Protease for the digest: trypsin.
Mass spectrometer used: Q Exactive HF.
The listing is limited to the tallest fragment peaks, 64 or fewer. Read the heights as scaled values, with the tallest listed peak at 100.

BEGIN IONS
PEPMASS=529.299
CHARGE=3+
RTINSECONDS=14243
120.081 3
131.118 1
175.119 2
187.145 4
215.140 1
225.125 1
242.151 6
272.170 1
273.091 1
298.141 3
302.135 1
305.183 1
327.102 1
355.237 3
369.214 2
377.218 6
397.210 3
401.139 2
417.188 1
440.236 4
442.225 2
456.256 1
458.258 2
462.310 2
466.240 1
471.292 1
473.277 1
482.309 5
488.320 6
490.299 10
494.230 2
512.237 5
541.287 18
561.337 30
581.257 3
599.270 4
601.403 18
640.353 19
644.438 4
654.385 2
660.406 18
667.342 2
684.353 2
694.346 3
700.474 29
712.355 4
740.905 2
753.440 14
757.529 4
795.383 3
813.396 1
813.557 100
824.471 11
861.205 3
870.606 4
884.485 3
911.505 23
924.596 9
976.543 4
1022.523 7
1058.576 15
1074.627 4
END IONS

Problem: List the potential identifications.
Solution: TLPAEVDSLVALTTR (99%)

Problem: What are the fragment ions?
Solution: {"y5": 561.337, "y6": 660.406, "y4": 490.299, "y3": 377.218, "a2": 187.145, "y10": 1074.627, "b8-H2O": 795.383, "y1": 175.119, "b8": 813.396, "b2": 215.140, "y4-NH3": 473.277, "y5-H2O++": 272.170}